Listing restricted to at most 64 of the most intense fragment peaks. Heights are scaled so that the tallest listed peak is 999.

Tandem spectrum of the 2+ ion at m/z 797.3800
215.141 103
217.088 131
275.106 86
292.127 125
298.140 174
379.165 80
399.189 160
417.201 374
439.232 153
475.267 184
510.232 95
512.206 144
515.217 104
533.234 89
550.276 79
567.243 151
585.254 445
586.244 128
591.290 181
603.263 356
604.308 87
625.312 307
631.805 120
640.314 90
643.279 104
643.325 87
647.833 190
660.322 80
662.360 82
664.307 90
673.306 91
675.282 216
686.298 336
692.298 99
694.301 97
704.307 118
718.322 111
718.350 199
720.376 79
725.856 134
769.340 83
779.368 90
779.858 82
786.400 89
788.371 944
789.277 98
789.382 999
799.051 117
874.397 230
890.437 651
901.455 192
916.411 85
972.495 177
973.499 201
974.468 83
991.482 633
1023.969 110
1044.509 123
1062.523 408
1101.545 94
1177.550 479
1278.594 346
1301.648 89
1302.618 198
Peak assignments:
ion	m/z
internal-IT	215.141
b3-H2O	298.140
b4-H2O	399.189
b4	417.201
y4	475.267
b6-H2O	585.254
b6	603.263
y5	604.308
b7-H2O	686.298
b7	704.307
y6	718.350
p-H2O^2	788.371
y7	789.382
y8	890.437
y9-NH3	974.468
y9	991.482
y10-H2O	1044.509
y10	1062.523
y11	1177.550
y12	1278.594
Possible peptides: {"DSITDATTANEWAAK": "very high"}
Chemical formula: C67H104N18O27; Precursor mass error: +8.5 ppm; Share of listed intensity explained: 57%; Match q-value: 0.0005; Precursor neutral mass: 1592.745 Da; Residues whose order the peaks leave open: D1-I3, W12-K15

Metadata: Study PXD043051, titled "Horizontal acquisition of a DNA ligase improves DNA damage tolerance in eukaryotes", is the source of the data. Sample species: Adineta vaga. Conditions of this sample: material: whole animal soluble protein extract. For digestion, trypsin was used. Which instrument? timsTOF Pro.